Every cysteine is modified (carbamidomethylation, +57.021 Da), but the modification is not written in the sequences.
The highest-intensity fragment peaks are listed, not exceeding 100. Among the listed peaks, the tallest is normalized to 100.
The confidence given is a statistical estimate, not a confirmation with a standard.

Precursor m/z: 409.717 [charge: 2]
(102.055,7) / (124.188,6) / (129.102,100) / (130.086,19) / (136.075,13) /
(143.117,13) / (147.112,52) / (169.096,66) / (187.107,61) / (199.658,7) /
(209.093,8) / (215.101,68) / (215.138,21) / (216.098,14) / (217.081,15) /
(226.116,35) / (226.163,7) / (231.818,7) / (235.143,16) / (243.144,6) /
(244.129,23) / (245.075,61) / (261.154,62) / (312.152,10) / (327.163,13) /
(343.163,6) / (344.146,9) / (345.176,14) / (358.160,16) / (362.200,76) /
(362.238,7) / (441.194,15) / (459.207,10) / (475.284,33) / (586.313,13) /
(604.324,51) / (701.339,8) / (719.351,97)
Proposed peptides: {"VDELTNK": "99%"}
Calculated mass: 817.4181 Da
Cleavages seen: 6 of 6
Measured neutral mass: 817.419 Da
Labelled peaks: y1+ (147.112), y2+ (261.154), y3+ (362.200), y4+ (475.284), y5+ (604.324), y6+ (719.351), b2+ (215.101), b3+ (344.146), y1-H2O+ (129.102), y1-NH3+ (130.086), y2-H2O+ (243.144), y2-NH3+ (244.129), y3-NH3+ (345.176), y5-H2O+ (586.313), y6-H2O+ (701.339), a2+ (187.107), internal LT (215.138), internal TN (216.098), internal DE-CO (217.081), internal DE (245.075), internal DEL (358.160), internal DELT (459.207), immonium E (102.055)

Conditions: The proteins underwent trypsin digestion. For these measurements the instrument was Q Exactive and fragmentation was done by HCD.